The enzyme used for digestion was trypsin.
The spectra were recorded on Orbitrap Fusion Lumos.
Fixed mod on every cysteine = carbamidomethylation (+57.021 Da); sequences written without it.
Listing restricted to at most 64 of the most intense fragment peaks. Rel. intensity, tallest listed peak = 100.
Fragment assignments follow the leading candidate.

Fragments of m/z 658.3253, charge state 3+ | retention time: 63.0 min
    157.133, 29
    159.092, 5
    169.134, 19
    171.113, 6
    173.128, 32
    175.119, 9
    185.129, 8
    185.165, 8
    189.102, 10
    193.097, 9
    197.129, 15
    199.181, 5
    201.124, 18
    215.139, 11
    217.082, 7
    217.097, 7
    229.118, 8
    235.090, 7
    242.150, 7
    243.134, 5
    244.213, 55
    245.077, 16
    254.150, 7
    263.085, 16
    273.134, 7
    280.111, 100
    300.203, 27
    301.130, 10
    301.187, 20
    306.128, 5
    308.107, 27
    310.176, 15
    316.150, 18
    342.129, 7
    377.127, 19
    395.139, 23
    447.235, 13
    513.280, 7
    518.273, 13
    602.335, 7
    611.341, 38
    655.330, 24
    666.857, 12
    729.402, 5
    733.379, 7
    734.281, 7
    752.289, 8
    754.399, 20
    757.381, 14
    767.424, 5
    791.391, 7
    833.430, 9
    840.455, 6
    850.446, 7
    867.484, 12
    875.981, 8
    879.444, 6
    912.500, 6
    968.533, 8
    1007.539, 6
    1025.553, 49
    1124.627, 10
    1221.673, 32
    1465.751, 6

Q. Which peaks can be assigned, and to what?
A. 310.176 is y2 +YK; 447.235 is y3 +H; 518.273 is y4 +A; 655.330 is y5 +H; 754.399 is y6 +V; 867.484 is y7 +L; 968.533 is y8 +T; 1025.553 is y9 +G; 513.280 is y9++; 1124.627 is y10 +V; 1221.673 is y11 +P; 611.341 is y11++; 1465.751 is y13 +DE; 733.379 is y13++; 833.430 is y15++ +SI; 308.107 is b2 +CF; 395.139 is b3 +S; 752.289 is b6 +IDE; 1007.539 is y9-H2O; 602.335 is y11-H2O++; 666.857 is y12-H2O++; 377.127 is b3-H2O; 734.281 is b6-H2O; 280.111 is a2; 169.134 is int PV-CO; 173.128 is int SI-CO; 197.129 is int PV; 201.124 is int SI; 215.139 is int TL; 217.082 is int DE-CO; 229.118 is int ID; 245.077 is int DE; 254.150 is int PVG; 273.134 is int HY-CO; 301.130 is int HY; 316.150 is int SID; 342.129 is int DEP

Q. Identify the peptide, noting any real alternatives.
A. CFSIDEPVGTLVHAHYK
Conf.: very strong
Alternatives: none

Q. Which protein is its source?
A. GOLD domain-containing protein (EHI_023070, A0A8U0WPA9), residues 33 to 49.

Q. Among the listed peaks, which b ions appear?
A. b2, b3 and b6.